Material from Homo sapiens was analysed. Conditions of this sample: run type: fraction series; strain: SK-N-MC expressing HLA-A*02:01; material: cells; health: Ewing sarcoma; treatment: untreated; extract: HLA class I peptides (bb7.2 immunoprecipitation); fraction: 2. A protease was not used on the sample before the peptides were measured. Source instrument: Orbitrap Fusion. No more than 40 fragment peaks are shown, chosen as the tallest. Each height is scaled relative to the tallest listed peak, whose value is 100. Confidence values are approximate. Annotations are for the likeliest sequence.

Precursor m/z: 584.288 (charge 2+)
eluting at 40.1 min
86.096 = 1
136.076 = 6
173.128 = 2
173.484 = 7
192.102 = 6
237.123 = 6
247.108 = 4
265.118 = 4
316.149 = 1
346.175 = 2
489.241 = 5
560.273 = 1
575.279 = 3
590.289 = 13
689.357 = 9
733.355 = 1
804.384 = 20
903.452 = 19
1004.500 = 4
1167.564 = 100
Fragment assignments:
ion	m/z
y5	489.241
y6 +T	590.289
y7 +V	689.357
y8 +D	804.384
y9 +V	903.452
y10 +T	1004.500
b2 +YT	265.118
b2-H2O	247.108
b3-H2O	346.175
b5-H2O	560.273
a2	237.123
precursor-H2O²⁺	575.279
precursor	1167.564
internal TVD	316.149
imm Y	136.076
Sequences that fit:
1. YTVDVTGREGA, 99%
Molecular formula: C49H78N14O19
Calculated monoisotopic mass: 1166.5568 Da
Share of listed intensity explained: 92%
Backbone bonds with an ion: 6 of 10
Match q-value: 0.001
Source protein: Neuroblast differentiation-associated protein AHNAK (AHNAK, Q09666)
Location: 160-170
Taxon: Homo sapiens
Order not fixed by the main ion series: G7-A11